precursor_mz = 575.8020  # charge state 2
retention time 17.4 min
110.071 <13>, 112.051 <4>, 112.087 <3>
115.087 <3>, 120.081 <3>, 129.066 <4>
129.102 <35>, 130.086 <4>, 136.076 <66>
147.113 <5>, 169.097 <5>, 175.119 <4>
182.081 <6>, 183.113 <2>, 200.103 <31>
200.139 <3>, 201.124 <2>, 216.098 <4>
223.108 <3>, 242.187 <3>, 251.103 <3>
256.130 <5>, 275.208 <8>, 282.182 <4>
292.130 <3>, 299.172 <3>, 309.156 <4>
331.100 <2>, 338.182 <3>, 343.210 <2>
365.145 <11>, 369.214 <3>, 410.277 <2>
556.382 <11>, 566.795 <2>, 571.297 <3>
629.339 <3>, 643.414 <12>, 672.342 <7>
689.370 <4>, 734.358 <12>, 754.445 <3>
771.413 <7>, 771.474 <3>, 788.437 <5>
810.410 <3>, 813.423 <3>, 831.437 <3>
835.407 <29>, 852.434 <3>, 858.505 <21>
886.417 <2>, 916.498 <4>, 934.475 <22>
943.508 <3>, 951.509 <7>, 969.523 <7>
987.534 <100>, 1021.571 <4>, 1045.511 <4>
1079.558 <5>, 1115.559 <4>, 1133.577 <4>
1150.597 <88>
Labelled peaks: 182.081 is y1; 338.182 is y2; 852.434 is y7; 951.509 is y8; 1079.558 is y9; 200.103 is b2; 299.172 is b3; 813.423 is b8; 969.523 is b9; 734.358 is y6-NH3; 835.407 is y7-NH3; 934.475 is y8-NH3; 566.795 is precursor-H2O(2+); 1150.597 is precursor; 112.087 is imm(R-NH3); 136.076 is imm(Y)
Best hit: AQVTGARERY
Conf.: 0.99
PTMs: none
Elemental formula: C48H79N17O16
Precursor error: +0.3 ppm
Share of listed intensity explained: 45%
Bond coverage: 5 of 9
Taxon: Homo sapiens
Measured neutral mass: 1149.589 Da
Order not shown by the fragments: T4-E8
Likely co-fragmented peptide: GAYSQSPAIKK, charge 2, m/z 575.32; its peaks: 129.066 is b2; 147.113 is y1; 275.208 is y2; 292.130 is b3; 556.382 is y5; 643.414 is y6; 771.474 is y7; 858.505 is y8; 1021.571 is y9

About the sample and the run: The sample analysed here came from Homo sapiens. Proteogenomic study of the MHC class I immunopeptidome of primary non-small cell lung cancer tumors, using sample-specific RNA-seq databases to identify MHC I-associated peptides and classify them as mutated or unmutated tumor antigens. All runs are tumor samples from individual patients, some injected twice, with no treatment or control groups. Conditions of this sample: material: lung tumor tissue; clinical group: non-small cell lung carcinoma; extract: MHC class I immunoprecipitation (W6/32), eluted peptides. The spectra come from peptides that were not subjected to protease digestion. Spectra were acquired on orbitrap.